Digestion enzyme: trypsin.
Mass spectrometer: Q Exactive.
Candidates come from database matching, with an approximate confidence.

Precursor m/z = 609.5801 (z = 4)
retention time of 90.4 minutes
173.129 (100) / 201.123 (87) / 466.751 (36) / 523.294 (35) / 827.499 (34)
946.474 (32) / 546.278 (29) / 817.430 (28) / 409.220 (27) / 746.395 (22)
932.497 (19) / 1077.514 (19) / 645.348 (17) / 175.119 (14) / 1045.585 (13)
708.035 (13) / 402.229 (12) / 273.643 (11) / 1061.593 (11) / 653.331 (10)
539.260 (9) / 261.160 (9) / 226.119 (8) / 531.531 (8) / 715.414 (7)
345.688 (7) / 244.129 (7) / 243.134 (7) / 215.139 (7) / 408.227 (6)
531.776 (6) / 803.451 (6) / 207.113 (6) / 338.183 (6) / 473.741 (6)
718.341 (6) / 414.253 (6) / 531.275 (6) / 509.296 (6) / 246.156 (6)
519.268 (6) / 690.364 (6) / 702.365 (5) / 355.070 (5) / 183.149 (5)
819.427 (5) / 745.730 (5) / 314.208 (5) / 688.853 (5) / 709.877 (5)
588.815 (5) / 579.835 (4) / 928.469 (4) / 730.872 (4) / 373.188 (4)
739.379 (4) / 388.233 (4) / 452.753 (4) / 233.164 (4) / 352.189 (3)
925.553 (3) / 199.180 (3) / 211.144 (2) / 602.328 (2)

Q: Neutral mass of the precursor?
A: 2434.291 Da, from (m/z − 1.00728) × 4.

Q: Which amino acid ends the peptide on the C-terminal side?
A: It is arginine (R).

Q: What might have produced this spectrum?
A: TVIPAHRDLLELMEATVHAYR - firm, 99%

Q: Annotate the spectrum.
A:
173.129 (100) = a2+ / 201.123 (87) = b2+ / 466.751 (36) = n/a / 523.294 (35) = n/a / 827.499 (34) = n/a
946.474 (32) = y8+ / 546.278 (29) = y4+ / 817.430 (28) = y7+ / 409.220 (27) = y3+ / 746.395 (22) = y6+
932.497 (19) = n/a / 1077.514 (19) = y9+ / 645.348 (17) = y5+ / 175.119 (14) = y1+ / 1045.585 (13) = n/a
708.035 (13) = y18+++ / 402.229 (12) = n/a / 273.643 (11) = y4++ / 1061.593 (11) = n/a / 653.331 (10) = n/a
539.260 (9) = y9++ / 261.160 (9) = n/a / 226.119 (8) = n/a / 531.531 (8) = n/a / 715.414 (7) = n/a
345.688 (7) = n/a / 244.129 (7) = n/a / 243.134 (7) = int(LE) / 215.139 (7) = int(LE-CO) / 408.227 (6) = n/a
531.776 (6) = n/a / 803.451 (6) = n/a / 207.113 (6) = n/a / 338.183 (6) = y2+ / 473.741 (6) = y8++
718.341 (6) = n/a / 414.253 (6) = n/a / 531.275 (6) = y18++++ / 509.296 (6) = n/a / 246.156 (6) = n/a
519.268 (6) = n/a / 690.364 (6) = int(PAHRDL) / 702.365 (5) = n/a / 355.070 (5) = n/a / 183.149 (5) = int(IP-CO)
819.427 (5) = n/a / 745.730 (5) = y19+++ / 314.208 (5) = b3+ / 688.853 (5) = n/a / 709.877 (5) = n/a
588.815 (5) = n/a / 579.835 (4) = n/a / 928.469 (4) = y8-H2O+ / 730.872 (4) = n/a / 373.188 (4) = n/a
739.379 (4) = n/a / 388.233 (4) = b7++ / 452.753 (4) = n/a / 233.164 (4) = n/a / 352.189 (3) = n/a
925.553 (3) = n/a / 199.180 (3) = n/a / 211.144 (2) = int(IP) / 602.328 (2) = n/a